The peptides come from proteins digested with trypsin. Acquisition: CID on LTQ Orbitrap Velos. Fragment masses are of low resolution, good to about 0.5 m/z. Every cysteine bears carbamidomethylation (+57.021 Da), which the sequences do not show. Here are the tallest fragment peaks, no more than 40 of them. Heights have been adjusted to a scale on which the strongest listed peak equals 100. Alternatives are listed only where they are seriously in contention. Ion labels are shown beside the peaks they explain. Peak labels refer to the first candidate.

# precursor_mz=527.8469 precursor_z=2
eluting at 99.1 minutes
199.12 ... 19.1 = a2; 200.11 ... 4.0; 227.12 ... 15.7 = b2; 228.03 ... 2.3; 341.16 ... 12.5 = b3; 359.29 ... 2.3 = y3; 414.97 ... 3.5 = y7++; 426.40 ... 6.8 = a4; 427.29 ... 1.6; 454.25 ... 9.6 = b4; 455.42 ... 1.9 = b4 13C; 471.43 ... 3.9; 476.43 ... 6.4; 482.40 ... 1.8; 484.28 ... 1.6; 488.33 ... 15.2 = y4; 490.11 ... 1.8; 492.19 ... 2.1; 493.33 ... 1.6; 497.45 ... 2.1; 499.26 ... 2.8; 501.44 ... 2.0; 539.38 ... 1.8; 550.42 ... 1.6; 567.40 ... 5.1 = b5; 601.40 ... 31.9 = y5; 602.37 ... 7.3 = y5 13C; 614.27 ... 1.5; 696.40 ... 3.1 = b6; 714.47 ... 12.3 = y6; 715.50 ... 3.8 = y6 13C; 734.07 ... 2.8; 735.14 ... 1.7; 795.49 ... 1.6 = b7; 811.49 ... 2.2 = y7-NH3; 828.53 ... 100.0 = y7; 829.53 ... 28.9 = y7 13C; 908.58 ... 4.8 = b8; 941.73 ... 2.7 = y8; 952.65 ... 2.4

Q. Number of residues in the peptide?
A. Number of residues: 9.

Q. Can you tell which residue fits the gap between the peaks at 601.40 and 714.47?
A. The interval measures 113.07 and matches leucine or isoleucine (L/I), residue mass 113.08.

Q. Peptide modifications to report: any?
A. No, nothing to report.

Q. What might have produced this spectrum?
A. LINILEVIK
Certainty: 99%

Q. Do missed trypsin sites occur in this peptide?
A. Missed cleavages: none.